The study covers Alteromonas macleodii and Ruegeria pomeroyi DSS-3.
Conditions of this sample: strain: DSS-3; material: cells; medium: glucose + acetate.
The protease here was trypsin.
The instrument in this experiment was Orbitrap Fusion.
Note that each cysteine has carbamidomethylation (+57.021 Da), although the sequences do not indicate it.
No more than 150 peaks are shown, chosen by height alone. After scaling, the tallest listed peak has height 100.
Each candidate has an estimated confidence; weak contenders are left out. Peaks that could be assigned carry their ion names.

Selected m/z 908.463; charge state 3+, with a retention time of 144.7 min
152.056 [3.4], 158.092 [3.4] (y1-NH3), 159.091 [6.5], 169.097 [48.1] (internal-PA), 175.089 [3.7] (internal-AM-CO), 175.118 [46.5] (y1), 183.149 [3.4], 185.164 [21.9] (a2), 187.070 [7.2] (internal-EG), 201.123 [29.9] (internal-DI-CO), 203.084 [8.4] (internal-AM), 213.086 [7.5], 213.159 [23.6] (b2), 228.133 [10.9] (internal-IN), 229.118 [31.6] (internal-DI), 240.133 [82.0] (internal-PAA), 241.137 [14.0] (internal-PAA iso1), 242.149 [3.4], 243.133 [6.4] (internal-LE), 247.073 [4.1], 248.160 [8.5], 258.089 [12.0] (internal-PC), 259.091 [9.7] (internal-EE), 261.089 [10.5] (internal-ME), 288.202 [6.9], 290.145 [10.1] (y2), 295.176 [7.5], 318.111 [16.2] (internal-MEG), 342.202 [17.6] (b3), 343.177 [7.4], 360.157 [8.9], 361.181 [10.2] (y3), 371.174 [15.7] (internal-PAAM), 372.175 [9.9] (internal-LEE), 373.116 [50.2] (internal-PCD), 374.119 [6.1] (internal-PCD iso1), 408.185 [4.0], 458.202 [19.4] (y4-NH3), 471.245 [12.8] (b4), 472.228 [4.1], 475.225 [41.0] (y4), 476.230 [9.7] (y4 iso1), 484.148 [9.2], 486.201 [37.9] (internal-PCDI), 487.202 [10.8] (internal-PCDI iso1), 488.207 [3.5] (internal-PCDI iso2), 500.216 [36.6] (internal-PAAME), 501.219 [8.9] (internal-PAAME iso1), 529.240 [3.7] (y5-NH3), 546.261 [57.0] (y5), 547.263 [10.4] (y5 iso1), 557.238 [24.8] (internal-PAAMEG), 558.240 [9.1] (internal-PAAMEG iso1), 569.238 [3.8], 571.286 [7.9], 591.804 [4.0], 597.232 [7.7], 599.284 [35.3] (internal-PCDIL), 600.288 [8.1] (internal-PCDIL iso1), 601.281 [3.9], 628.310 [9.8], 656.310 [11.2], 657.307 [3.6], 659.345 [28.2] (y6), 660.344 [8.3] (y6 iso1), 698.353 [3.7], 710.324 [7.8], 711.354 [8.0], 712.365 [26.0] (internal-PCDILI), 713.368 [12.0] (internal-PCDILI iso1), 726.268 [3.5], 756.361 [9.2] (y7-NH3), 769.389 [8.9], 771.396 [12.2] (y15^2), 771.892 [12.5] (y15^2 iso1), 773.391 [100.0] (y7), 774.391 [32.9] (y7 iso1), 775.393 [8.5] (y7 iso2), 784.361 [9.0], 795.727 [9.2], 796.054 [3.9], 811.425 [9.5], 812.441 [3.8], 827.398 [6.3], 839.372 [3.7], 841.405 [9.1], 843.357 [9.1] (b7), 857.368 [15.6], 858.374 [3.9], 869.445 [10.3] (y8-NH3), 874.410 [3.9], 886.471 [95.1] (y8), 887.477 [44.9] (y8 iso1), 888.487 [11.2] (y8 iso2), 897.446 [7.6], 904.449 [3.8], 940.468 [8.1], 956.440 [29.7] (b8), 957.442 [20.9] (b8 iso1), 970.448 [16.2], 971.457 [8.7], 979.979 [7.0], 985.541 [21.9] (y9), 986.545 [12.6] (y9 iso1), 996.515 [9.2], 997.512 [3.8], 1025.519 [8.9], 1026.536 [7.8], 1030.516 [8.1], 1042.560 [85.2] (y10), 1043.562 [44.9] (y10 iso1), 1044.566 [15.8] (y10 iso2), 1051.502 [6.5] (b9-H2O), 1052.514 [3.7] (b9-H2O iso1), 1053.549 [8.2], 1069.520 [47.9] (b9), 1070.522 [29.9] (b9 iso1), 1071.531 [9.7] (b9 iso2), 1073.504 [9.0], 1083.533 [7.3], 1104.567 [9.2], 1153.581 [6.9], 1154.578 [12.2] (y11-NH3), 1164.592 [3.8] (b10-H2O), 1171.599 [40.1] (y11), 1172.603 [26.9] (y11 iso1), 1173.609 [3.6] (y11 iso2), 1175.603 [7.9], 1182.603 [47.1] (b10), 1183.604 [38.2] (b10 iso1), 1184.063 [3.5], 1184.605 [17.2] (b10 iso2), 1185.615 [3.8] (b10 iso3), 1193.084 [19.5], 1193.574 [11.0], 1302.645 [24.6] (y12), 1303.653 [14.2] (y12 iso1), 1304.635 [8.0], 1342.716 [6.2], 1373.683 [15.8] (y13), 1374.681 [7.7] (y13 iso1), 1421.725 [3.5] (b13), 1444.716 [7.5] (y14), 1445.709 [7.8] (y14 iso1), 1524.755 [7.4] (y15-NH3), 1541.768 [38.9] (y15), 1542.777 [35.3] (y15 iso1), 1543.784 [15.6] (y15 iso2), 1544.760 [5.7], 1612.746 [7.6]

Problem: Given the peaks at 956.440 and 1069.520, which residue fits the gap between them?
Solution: The match is leucine or isoleucine (L/I): gap 113.080, residue mass 113.084.

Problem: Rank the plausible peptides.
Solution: VLEEPCDILIPAAMEGVINLANADR
Probability correct: 99%